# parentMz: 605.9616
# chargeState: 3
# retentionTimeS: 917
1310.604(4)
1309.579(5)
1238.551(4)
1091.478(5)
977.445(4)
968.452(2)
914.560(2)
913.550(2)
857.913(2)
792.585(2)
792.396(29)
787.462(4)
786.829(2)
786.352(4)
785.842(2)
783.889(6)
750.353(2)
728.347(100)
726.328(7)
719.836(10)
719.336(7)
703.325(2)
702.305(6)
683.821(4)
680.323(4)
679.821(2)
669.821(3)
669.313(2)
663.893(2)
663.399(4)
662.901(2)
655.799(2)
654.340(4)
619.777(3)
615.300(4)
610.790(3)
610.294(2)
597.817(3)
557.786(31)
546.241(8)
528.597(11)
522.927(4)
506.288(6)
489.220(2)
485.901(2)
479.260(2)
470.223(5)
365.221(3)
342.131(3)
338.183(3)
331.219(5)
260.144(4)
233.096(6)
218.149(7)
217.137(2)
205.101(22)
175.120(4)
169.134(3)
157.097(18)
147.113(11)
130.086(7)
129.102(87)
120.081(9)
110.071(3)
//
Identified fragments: [(147.113, "y1"), (218.149, "y2"), (365.221, "y3"), (479.260, "y4"), (557.786, "y9²⁺"), (615.300, "y10²⁺"), (679.821, "y11²⁺"), (728.347, "y12²⁺"), (485.901, "y12³⁺"), (792.396, "y13²⁺"), (528.597, "y13³⁺"), (857.913, "y14²⁺"), (233.096, "b2"), (702.305, "b6"), (669.313, "b11²⁺"), (726.328, "b12²⁺"), (129.102, "y1-H2O"), (130.086, "y1-NH3"), (719.336, "y12-H2O²⁺"), (719.836, "y12-NH3²⁺"), (783.889, "y13-NH3²⁺"), (205.101, "a2"), (260.144, "MK internal"), (342.131, "PED internal"), (470.223, "KPED internal"), (120.081, "immonium F")]
Best candidate: TMKPEDSRTYQNFAK (0.99)
Chemical formula: C78H122N22O26S | Bond coverage: 10 of 14 | Source protein: Pyruvate, phosphate dikinase (Amuc_1974, B2UNS1) | Protein positions: 549-563

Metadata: Taxonomy: Akkermansia muciniphila ATCC BAA-835. Sample details: strain: MucT (ATCC BAA-835); material: cells; medium: basal medium; treatment: vehicle control; time: 21 h. enzyme=trypsin. Run on Orbitrap Exploris 480, fragmented with HCD.